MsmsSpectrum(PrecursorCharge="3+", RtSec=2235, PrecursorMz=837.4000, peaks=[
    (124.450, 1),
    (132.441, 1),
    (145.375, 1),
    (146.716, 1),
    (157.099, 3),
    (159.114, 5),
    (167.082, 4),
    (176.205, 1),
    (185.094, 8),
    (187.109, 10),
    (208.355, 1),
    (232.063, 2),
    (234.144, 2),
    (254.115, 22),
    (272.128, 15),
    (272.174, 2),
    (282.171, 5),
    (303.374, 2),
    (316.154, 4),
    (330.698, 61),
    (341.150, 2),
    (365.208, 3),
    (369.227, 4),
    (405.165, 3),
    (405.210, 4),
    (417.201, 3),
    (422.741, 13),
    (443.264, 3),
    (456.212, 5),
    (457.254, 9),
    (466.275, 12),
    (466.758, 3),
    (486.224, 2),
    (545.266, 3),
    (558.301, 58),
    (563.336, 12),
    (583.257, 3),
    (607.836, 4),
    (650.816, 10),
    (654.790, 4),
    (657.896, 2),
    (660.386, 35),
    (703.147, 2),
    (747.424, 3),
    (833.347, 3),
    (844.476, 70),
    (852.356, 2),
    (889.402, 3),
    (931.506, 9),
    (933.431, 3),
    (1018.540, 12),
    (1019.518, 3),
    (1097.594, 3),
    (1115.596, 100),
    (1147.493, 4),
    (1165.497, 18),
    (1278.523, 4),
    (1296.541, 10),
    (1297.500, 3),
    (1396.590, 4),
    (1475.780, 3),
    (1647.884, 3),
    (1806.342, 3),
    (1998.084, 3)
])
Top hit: SVETQSTSSEEMVPSSPSPPPPPR
Assignment confidence: 99%
Modifications: none | Molecular formula: C105H168N28O41S | Intensity explained: 85% | Bond coverage: 15 of 23 | Organism: Homo sapiens | Observed mass: 2509.178 Da | Stretches of unproven order: S1-V2, S6-E11, P23-R24
Peaks accounted for:
272.174 → y2
369.227 → y3
563.336 → y5
282.171 → y5^2
660.386 → y6
330.698 → y6^2
747.424 → y7
844.476 → y8
422.741 → y8^2
931.506 → y9
1018.540 → y10
1115.596 → y11
558.301 → y11^2
607.836 → y12^2
187.109 → b2
316.154 → b3
417.201 → b4
545.266 → b5
1165.497 → b11
1296.541 → b12
365.208 → y7-H2O^2
457.254 → y9-H2O^2
1097.594 → y11-H2O
889.402 → b9-H2O
1147.493 → b11-H2O
1278.523 → b12-H2O
159.114 → a2
157.099 → int(PS-CO)
167.082 → int(PS-H2O)
185.094 → int(PS)
254.115 → int(PSS-H2O)
272.128 → int(PSS)
405.165 → int(TSSE)
456.212 → int(PSSPS)

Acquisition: Sampled organism(s): Homo sapiens. The peptide ions were fragmented by HCD.